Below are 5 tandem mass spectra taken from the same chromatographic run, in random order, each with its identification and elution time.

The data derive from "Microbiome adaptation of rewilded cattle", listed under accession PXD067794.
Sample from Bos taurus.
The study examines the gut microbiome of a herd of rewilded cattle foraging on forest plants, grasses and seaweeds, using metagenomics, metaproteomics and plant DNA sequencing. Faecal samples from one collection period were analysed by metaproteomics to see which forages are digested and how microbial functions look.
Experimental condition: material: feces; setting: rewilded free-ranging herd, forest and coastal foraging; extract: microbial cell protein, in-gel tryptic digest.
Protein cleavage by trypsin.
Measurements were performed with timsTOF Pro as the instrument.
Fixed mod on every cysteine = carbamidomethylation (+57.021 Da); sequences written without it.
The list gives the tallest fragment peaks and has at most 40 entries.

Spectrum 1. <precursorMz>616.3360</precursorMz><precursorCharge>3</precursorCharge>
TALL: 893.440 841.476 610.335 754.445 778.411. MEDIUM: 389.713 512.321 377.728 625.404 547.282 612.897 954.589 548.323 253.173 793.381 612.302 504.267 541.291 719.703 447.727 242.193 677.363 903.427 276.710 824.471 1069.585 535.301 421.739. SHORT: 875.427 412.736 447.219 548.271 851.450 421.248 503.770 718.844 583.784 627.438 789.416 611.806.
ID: IRELLESLDTECIKK (confident)
Assigned peaks: y4 = 548.323, y5 = 677.363, y6 = 778.411, y6²⁺ = 389.713, y7 = 893.440, y7²⁺ = 447.219, y8²⁺ = 503.770, y9²⁺ = 547.282, y10²⁺ = 611.806, y13²⁺ = 789.416, b4 = 512.321, b5 = 625.404, b6 = 754.445, b6²⁺ = 377.728, b7 = 841.476, b7²⁺ = 421.248, b9 = 1069.585, b9²⁺ = 535.301, y7-H2O = 875.427, b7-NH3²⁺ = 412.736, a2 = 242.193, parent-H2O³⁺ = 610.335
RT: 40.0 min

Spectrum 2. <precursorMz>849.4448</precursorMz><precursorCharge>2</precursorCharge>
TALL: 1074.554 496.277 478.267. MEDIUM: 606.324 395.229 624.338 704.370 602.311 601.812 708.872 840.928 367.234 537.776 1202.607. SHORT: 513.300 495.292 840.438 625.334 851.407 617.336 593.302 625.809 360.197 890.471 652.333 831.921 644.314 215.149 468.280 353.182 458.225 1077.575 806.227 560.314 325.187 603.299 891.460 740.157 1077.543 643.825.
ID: (-17.03)-QAVLTQPSSVSGSLGQR (confident)
Assigned peaks: y3 = 360.197, y5 = 560.314, y6 = 617.336, y7 = 704.370, y9 = 890.471, y11 = 1074.554, y11²⁺ = 537.776, y12 = 1202.607, y12²⁺ = 601.812, y13²⁺ = 652.333, y14²⁺ = 708.872, b4 = 395.229, b5 = 496.277, b6 = 624.338, y12-NH3²⁺ = 593.302, y13-NH3²⁺ = 643.825, b5-H2O = 478.267, b6-H2O = 606.324, a4 = 367.234, a5 = 468.280, parent-H2O²⁺ = 840.438, parent-NH3²⁺ = 840.928, int. PSSVS = 458.225, y12²⁺+i = 602.311
RT: 48.0 min

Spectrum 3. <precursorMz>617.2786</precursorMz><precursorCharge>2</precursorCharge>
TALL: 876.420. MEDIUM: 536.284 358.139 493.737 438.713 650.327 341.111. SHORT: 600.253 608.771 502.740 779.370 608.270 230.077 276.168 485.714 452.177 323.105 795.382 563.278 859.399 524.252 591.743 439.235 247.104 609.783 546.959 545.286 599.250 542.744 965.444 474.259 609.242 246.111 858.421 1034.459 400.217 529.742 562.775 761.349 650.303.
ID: DNQPENPYTR (confident)
Assigned peaks: y2 = 276.168, y3 = 439.235, y4 = 536.284, y5 = 650.327, y6 = 779.370, y7 = 876.420, y7²⁺ = 438.713, y8²⁺ = 502.740, b2 = 230.077, b3 = 358.139, y6-H2O = 761.349, y7-H2O = 858.421, y7-NH3 = 859.399, y8-H2O²⁺ = 493.737, b3-NH3 = 341.111, parent-H2O²⁺ = 608.270, parent-NH3²⁺ = 608.771
RT: 13.2 min

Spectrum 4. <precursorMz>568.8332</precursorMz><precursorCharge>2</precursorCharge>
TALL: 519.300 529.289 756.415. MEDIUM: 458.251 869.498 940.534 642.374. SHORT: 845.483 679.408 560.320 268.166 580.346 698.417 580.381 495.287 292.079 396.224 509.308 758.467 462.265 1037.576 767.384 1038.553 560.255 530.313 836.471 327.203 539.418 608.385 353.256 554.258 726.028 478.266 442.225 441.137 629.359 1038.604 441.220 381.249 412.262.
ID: VPALNLAPWR (confident)
Assigned peaks: y3 = 458.251, y4 = 529.289, y5 = 642.374, y6 = 756.415, y7 = 869.498, y8 = 940.534, y9 = 1037.576, y9²⁺ = 519.300, b3 = 268.166, b4 = 381.249, b5 = 495.287, b6 = 608.385, b7 = 679.408, y3-NH3 = 441.220, y8-NH3²⁺ = 462.265, b5-NH3 = 478.266, b8-H2O = 758.467, a4 = 353.256, a6 = 580.381, parent-NH3²⁺ = 560.320, int. PALN = 396.224, int. PALNL = 509.308, int. PALNLA = 580.346
RT: 56.4 min

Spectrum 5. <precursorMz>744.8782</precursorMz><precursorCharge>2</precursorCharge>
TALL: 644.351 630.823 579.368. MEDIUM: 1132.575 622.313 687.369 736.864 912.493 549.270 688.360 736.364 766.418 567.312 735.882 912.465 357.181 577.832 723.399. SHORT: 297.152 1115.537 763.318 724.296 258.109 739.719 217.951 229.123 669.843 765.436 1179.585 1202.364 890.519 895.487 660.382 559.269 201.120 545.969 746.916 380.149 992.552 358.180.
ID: DLQGYFADRLYK (confident)
Assigned peaks: y4 = 579.368, y6 = 765.436, y7 = 912.493, y9 = 1132.575, y10²⁺ = 630.823, y11²⁺ = 687.369, b2 = 229.123, b3 = 357.181, b10 = 1179.585, y7-NH3 = 895.487, y9-NH3 = 1115.537, y10-NH3²⁺ = 622.313, a2 = 201.120, parent-H2O²⁺ = 735.882, parent-NH3²⁺ = 736.364
RT: 48.6 min